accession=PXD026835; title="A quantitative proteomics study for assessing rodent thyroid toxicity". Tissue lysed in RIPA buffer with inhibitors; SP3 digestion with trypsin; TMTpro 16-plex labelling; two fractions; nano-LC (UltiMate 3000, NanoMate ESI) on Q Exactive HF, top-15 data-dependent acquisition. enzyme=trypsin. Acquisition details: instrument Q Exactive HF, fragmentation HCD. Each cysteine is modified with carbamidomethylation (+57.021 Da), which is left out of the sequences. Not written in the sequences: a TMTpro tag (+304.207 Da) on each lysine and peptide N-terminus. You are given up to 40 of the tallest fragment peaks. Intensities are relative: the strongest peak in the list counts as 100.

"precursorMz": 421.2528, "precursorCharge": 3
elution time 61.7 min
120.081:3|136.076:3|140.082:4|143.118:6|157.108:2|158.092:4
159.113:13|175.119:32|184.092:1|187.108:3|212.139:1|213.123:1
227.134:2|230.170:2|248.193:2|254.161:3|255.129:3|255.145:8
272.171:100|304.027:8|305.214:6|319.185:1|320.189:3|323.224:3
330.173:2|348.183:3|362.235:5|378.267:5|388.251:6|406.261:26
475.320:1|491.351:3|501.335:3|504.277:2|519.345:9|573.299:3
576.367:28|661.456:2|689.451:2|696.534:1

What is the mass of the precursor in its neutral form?
1260.737 Da, the result of (m/z minus 1.00728) times 3.

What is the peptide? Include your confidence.
TIGISVDPR
Confidence: secure

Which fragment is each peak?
[(272.171, "y2"), (175.119, "y1"), (576.367, "b3"), (406.261, "b1"), (159.113, "SV-28 internal"), (519.345, "b2"), (255.145, "y2-17"), (305.214, "intact tag"), (378.267, "a1"), (158.092, "y1-17"), (501.335, "b2-18"), (254.161, "y2-18"), (491.351, "a2"), (187.108, "SV internal"), (573.299, "y5"), (661.456, "a4"), (157.108, "y1-18"), (689.451, "b4")]

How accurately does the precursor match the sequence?
m/z calculated: 421.2527. Resulting error: +0.3 ppm.

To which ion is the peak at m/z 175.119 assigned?
m/z 175.119 = y1; the last residue (R), charge 1+.

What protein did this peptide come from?
Large ribosomal subunit protein eL13 (Rpl13, P41123), residues 93 to 101; it is shared, with other genes numbering 5.

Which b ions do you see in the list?
b1, b2, b3 and b4.